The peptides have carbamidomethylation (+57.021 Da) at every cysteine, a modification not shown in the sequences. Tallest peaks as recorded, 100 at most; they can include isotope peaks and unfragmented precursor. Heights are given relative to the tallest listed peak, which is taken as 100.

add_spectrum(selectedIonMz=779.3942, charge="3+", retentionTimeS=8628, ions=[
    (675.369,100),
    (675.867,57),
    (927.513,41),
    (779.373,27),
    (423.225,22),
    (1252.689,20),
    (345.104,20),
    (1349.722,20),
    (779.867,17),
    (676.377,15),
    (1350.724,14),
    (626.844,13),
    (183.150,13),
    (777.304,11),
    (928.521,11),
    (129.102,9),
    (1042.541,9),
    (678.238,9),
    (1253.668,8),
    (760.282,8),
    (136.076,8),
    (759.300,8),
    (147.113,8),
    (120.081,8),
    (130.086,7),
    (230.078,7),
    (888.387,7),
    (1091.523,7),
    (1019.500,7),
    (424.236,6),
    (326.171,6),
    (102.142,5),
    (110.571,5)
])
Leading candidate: DNDFADVPIPPIDPQELEALK
ID confidence: 0.90
Elemental formula: C105H162N24O36 | Precursor error: +1.0 ppm | Matched intensity: 77% | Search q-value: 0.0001 | Protein: Cytochrome c oxidase assembly factor 3, mitochondrial (COA3, Q3E7B2) | Location: 56-76 | Organism: Saccharomyces cerevisiae | Residues whose order the peaks leave open: D1-N2, F4-D6, P8-I9, P11-I12, P14-L20
Ion assignments: 120.081 imm. F, 129.102 y_1-H2O, 130.086 y_1-NH3, 147.113 y_1, 230.078 b_2, 326.171 PID internal, 345.104 b_3, 423.225 PPID internal, 626.844 y_11^2, 675.369 y_12^2, 675.867 y_12^2 M+1, 678.238 b_6, 759.300 b_7-H2O, 760.282 b_7-NH3, 777.304 b_7, 927.513 y_8, 928.521 y_8 M+1, 1042.541 y_9, 1252.689 y_11, 1349.722 y_12, 1350.724 y_12 M+1

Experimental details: This sample is of Saccharomyces cerevisiae origin. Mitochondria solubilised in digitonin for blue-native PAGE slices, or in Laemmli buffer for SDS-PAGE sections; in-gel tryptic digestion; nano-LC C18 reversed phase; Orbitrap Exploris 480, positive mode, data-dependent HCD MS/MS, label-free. The digest was prepared with trypsin. The instrument was Orbitrap Exploris 480.